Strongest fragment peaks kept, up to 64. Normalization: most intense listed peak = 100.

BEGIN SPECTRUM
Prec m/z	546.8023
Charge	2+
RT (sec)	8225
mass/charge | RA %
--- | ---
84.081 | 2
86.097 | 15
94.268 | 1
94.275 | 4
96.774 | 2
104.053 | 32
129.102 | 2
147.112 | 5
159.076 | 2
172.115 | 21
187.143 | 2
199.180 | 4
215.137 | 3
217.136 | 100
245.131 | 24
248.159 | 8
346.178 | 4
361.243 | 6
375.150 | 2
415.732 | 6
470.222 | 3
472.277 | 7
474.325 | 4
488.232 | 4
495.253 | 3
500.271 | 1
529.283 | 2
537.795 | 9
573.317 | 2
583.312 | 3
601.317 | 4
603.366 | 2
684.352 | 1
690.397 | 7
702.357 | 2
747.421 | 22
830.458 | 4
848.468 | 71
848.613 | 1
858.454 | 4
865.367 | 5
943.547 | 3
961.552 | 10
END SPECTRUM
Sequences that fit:
  MLTGTDLLTK (0.99)
PTMs: none | Molecular formula: C47H85N11O16S | Error: +0.4 ppm | Explained intensity: 83% | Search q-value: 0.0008 | Precursor neutral mass: 1091.590 Da
Identified fragments: y1 = 147.112; y2 = 248.159; y3 = 361.243; y4 = 474.325; y6 = 690.397; y7 = 747.421; y8 = 848.468; y9 = 961.552; b2 = 245.131; b3 = 346.178; y1-H2O = 129.102; y8-H2O = 830.458; y8-H2O++ = 415.732; y9-H2O = 943.547; y9-H2O++ = 472.277; a2 = 217.136; p-H2O++ = 537.795; internal-TG = 159.076; internal-LT-CO = 187.143; internal-LT = 215.137; internal-TGTD = 375.150; Imm-K-NH3 = 84.081; Imm-L/I = 86.097; Imm-M = 104.053

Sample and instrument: The sample: organism: Synechococcus; treatment: cyanophage infection. Proteins were proteolysed with trypsin. How were the spectra acquired? On Q Exactive, using HCD.